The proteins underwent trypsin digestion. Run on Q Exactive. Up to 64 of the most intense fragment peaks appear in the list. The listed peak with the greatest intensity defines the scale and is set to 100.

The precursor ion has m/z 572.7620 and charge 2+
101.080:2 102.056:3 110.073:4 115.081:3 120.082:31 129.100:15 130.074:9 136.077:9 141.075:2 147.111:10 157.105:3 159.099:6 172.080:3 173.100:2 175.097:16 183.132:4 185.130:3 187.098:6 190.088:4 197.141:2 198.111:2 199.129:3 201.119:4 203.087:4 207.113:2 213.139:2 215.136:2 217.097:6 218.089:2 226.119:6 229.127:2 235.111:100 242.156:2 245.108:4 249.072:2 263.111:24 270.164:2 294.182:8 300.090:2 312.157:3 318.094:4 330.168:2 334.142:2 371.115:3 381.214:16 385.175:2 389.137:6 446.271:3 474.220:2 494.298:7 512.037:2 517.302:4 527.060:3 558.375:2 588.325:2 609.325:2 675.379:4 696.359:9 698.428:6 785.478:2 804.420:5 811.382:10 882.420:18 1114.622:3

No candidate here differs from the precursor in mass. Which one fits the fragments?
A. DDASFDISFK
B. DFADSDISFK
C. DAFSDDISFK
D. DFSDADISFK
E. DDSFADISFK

B, i.e. DFADSDISFK.

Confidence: near certain, 99%
Peak identities: 235.11: a2, 120.08: immonium F, 882.42: y8, 381.21: y3, 811.38: y7, 147.11: y1, 696.36: y6, 294.18: y2, 494.30: y4, 318.09: int. DSD, 609.33: y5, 334.14: b3